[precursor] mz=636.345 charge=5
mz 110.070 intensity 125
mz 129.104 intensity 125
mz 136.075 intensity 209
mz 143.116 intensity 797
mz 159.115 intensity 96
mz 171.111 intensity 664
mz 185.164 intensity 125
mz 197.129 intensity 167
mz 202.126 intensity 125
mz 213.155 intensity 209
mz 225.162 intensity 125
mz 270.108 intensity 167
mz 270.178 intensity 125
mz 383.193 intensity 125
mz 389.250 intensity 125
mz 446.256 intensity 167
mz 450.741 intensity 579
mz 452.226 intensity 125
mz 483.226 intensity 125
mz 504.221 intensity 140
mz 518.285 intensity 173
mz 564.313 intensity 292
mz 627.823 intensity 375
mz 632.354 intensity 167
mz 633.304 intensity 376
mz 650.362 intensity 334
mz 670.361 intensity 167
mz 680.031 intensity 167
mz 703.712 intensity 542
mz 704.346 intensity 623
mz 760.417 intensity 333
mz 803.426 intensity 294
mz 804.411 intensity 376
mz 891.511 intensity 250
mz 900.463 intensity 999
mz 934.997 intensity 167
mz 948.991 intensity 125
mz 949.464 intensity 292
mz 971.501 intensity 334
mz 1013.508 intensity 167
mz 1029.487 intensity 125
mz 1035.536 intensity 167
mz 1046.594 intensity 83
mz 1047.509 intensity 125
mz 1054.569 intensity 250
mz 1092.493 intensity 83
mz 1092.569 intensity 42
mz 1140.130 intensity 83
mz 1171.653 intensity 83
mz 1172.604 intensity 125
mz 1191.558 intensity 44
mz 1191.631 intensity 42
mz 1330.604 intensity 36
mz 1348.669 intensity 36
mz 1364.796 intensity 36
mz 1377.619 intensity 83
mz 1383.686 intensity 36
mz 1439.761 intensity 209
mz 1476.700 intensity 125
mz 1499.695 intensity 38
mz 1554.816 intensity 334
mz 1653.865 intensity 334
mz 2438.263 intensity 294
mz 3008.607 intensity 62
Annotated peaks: 900.463 -> y8, 143.116 -> a2, 171.111 -> b2, 704.346 -> y6, 450.741 -> y8(2+), 633.304 -> y5, 971.501 -> y9, 803.426 -> y7, 136.075 -> Imm-Y, 518.285 -> y4, 110.070 -> Imm-H, 270.178 -> b3, 383.193 -> int(PVAD)
Interpretation: AVVLASHLGRPNGEKADKYSLAPVADELEK
Est. probability: 0.90
Modifications: none
Backbone bonds with an ion: 8 of 29
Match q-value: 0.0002

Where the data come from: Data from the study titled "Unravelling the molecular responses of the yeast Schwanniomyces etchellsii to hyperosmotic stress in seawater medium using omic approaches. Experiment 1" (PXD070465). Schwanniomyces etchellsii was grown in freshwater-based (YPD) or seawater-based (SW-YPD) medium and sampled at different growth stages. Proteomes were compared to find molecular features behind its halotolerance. Protease for the digest: trypsin. Mass spectrometer: TripleTOF 6600+.